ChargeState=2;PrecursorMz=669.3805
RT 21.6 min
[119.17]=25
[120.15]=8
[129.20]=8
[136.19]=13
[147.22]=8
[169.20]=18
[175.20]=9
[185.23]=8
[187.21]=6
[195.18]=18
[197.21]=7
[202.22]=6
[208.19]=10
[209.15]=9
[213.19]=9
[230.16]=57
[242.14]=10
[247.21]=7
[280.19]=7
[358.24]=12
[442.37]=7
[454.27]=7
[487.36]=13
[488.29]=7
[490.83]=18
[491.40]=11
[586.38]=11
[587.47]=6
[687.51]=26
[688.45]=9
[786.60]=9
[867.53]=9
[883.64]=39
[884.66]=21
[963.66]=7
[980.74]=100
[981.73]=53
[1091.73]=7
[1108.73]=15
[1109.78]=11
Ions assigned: y1 at 175.20; a2 at 202.22; b2-17 at 213.19; b2 at 230.16; b3 at 358.24; y8^2 at 442.37; y4 at 487.36; y9^2 at 490.83; y5 at 586.38; y6 at 687.51; y6+i at 688.45; y7 at 786.60; y8 at 883.64; y8+i at 884.66; y9-17 at 963.66; y9 at 980.74; y9+i at 981.73; y10-17 at 1091.73; y10 at 1108.73; y10+i at 1109.78
Sequences that fit:
#1 TQQPPVTVAQIR (confident)
Calculated monoisotopic mass: 1336.7463 Da
Explained intensity: 69%
Bond coverage: 8 of 11
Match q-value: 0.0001
Measured neutral mass: 1336.746 Da
Residues whose order the peaks leave open: T1-Q2, A9-I11

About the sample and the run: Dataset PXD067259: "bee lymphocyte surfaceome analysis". Biological source: Apis mellifera. Conditions of this sample: material: hemocytes; extract: cell-surface tryptic shaving peptides. Enzyme: trypsin. Spectra were acquired by HCD fragmentation; the instrument was Orbitrap Exploris 240. MS2 resolution: low (0.5 m/z tolerance).